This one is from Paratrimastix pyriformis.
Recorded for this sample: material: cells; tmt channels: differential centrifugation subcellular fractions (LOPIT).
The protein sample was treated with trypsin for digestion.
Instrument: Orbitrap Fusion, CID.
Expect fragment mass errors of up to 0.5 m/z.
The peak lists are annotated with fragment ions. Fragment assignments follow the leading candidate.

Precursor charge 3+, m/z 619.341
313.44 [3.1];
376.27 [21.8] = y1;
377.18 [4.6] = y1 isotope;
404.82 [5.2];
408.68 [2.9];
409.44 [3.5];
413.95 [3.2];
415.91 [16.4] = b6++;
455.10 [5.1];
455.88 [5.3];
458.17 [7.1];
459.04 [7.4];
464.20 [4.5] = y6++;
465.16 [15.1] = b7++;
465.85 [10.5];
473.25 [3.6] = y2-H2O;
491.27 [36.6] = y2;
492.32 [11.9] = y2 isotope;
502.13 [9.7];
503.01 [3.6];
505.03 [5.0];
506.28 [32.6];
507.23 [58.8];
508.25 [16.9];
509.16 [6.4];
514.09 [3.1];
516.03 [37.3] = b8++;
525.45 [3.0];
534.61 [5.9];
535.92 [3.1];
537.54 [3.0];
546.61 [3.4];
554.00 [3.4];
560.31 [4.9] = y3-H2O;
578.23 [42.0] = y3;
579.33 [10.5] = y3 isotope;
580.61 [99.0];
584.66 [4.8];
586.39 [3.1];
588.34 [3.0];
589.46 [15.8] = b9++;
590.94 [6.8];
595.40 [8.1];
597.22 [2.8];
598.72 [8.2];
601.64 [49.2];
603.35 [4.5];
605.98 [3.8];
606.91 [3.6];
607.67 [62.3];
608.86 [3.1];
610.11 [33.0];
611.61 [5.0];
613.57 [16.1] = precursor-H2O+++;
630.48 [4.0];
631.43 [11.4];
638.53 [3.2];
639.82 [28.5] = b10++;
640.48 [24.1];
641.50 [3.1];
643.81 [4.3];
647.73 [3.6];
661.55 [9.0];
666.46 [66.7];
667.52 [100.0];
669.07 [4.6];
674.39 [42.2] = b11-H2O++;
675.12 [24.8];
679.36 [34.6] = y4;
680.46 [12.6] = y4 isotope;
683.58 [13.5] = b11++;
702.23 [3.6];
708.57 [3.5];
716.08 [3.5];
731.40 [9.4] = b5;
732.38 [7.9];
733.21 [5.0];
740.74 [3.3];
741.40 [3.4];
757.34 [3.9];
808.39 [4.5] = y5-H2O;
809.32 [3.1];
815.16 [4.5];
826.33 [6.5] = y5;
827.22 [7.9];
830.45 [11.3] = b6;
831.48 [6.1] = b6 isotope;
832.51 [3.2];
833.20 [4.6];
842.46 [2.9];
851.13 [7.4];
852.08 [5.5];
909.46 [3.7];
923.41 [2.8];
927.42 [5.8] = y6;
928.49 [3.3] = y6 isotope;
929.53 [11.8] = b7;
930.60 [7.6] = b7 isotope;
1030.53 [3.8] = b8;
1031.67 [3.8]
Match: [TMT6plex]-DADTVVVTFTSDK[TMT6plex]
Confidence: very strong, 99%
PTMs: a TMT 6/10/11-plex tag on the N-terminus and a TMT 6/10/11-plex tag on K13
Elemental formula: C76[13C]8H136N16[15N]2O28
Calculated mass: 1854.9981 Da
Share of listed intensity explained: 34%
Species: Paratrimastix pyriformis
Measured neutral mass: 1855.001 Da
Order not shown by the fragments: D1-V5